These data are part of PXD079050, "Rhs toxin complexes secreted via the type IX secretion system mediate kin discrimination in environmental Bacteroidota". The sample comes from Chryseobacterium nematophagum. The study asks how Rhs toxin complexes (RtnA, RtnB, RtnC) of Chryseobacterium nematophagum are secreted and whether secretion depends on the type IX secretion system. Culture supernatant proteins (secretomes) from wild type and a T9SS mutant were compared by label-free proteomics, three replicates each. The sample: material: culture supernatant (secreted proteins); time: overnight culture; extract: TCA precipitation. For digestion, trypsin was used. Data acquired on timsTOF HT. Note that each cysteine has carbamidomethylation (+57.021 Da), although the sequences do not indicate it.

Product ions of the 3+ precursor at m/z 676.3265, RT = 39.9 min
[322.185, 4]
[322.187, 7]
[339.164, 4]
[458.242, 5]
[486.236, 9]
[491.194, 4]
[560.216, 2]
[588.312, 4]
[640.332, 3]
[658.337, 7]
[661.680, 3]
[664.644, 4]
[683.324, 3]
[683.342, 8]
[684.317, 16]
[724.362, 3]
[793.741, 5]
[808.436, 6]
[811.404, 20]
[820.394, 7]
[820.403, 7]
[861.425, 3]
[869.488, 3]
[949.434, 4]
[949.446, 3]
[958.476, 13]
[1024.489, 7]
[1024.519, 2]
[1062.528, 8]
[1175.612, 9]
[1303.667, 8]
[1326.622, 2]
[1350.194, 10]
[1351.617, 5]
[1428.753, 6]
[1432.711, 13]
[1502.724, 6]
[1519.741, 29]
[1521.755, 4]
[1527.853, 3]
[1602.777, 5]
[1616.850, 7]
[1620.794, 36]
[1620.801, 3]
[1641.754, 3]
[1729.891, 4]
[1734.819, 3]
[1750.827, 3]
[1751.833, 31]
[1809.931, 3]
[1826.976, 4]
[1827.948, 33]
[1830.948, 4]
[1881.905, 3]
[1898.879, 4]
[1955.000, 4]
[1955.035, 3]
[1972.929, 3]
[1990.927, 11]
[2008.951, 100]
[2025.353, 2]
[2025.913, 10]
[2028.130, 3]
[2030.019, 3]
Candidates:
- QFMTSEQLLEHWQGHR [99%]
PTMs: none
Formula: C89H131N27O26S
Calculated mass: 2025.9479 Da
Precursor error: +4.8 ppm
Share of listed intensity explained: 33%
Backbone bonds with an ion: 11 of 15
Observed mass: 2025.958 Da
Order not shown by the fragments: W12-R16
Fragment annotation: 491.194: b_4-NH3, 588.312: y_9++, 683.342: y_5, 820.394: y_6, 949.434: y_7, 1062.528: y_8, 1175.612: y_9, 1303.667: y_10, 1326.622: b_11-H2O, 1432.711: y_11, 1502.724: y_12-NH3, 1519.741: y_12, 1602.777: y_13-H2O, 1620.794: y_13, 1641.754: b_13-NH3, 1734.819: y_14-NH3, 1751.833: y_14, 1898.879: y_15